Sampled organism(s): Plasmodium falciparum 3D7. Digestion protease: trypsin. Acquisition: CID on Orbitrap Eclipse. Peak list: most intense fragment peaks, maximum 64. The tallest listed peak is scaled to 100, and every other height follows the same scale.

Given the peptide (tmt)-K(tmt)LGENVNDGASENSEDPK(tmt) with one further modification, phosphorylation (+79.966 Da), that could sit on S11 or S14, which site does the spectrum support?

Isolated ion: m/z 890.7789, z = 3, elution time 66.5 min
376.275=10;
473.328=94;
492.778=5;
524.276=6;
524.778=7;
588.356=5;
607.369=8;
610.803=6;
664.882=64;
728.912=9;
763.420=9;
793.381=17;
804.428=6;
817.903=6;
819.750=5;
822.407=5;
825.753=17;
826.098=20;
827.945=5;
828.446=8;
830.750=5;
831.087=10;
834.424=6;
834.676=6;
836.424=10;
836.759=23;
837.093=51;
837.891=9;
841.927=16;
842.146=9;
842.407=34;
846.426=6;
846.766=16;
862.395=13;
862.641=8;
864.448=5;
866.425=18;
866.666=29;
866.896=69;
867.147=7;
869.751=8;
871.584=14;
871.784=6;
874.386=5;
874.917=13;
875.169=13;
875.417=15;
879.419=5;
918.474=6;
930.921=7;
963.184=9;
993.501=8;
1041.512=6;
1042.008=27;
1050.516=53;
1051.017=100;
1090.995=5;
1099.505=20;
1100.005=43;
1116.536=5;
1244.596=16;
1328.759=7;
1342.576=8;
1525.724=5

Judged by y5 at 804.428 and y6 at 918.474, the fit is to S11 and not to S14. Answer: S11 ((tmt)-K(tmt)LGENVNDGAS(ph)ENSEDPK(tmt)).

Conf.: almost certain
Peak assignments: 376.275: y1, 473.328: y2, 588.356: y3, 804.428: y5, 918.474: y6, 1342.576: y10, 607.369: b7^2, 1328.759: b8, 664.882: b8^2, 728.912: b10^2, 1099.505: b16^2, 1116.536: y8-H3PO4, 1244.596: y10-H3PO4, 763.420: b11-H3PO4^2, 827.945: b12-H3PO4^2, 1050.516: b16-H3PO4^2, 1090.995: b16-NH3^2, 828.446: b12-H3PO4^2 13C, 1051.017: b16-H3PO4^2 13C, 1100.005: b16^2 13C